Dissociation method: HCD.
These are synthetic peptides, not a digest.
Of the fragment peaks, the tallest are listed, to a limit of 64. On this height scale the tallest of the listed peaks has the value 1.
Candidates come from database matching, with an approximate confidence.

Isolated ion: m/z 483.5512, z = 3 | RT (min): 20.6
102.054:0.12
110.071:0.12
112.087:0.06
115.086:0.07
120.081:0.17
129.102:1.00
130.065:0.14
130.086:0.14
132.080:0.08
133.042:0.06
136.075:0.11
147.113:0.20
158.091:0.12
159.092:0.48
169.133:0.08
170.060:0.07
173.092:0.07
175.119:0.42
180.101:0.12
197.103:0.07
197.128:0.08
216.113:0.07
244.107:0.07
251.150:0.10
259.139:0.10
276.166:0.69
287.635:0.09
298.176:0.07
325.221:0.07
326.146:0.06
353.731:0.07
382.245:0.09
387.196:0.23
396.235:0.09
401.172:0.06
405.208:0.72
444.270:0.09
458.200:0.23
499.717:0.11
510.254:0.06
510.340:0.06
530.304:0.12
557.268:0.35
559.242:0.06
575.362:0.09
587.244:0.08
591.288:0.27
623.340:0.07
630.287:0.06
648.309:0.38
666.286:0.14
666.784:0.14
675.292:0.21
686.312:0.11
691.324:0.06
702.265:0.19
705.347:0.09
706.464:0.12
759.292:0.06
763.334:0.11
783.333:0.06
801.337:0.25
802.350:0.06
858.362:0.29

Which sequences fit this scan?
VGREDEDGWETR, 99%

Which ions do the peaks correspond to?
102.05 is Imm-E; 112.09 is Imm-R-NH3; 129.10 is a2; 158.09 is y1-NH3; 159.09 is Imm-W; 175.12 is y1; 216.11 is internal-GW-CO; 244.11 is internal-GW; 259.14 is y2-NH3; 276.17 is y2; 287.64 is y4-NH3²⁺; 387.20 is y3-H2O; 401.17 is b7²⁺; 405.21 is y3; 458.20 is internal-GRED; 557.27 is b5; 587.24 is b10²⁺; 591.29 is y4; 648.31 is y5; 666.29 is y11-H2O²⁺; 666.78 is y11-H2O²⁺ iso1; 675.29 is y11²⁺; 686.31 is b6; 763.33 is y6; 783.33 is b7-H2O; 801.34 is b7; 858.36 is b8

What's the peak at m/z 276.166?
What appears at m/z 276.166 is y2, namely the last 2 residues (TR), charge 1+.